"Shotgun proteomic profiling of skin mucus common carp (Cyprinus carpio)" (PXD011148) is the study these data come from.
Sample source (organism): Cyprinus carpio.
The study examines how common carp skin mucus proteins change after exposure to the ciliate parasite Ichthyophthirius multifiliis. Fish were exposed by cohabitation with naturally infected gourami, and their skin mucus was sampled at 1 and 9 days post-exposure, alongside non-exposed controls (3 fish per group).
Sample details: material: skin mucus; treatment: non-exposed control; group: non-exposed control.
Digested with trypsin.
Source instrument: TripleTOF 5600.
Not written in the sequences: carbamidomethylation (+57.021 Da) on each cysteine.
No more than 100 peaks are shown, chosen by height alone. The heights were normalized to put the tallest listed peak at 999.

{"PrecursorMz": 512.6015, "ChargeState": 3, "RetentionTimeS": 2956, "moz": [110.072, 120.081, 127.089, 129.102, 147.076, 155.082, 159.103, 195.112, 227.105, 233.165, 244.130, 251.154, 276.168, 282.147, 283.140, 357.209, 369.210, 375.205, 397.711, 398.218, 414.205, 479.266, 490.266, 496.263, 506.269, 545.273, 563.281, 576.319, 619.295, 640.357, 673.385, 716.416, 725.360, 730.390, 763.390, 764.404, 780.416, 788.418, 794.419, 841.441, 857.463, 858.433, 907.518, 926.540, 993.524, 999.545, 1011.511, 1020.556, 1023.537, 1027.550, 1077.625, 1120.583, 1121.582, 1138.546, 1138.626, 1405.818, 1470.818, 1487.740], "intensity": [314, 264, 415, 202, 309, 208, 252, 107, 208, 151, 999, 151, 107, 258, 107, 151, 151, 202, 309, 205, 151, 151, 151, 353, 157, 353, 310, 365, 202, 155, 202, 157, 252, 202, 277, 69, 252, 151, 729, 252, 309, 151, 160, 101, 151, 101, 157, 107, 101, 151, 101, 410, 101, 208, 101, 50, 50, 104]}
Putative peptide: GPPDLIHPPSPPSPQ (confidence 0.90)
Molecular formula: C70H106N18O21 | Calculated monoisotopic mass: 1534.7780 Da | Bonds covered: 5 of 14 | Precursor neutral mass: 1534.783 Da
Interpreted peaks: y2 = 244.13, a2 = 127.09, y11-H2O²⁺ = 576.32, imm. H = 110.07, int(PPSPPS) = 563.28, y1 = 147.08, int(PPS) = 282.15, b2 = 155.08, y2-NH3 = 227.11, b7 = 730.39, b10²⁺ = 506.27, int(DLIH) = 479.27, b10-H2O = 993.52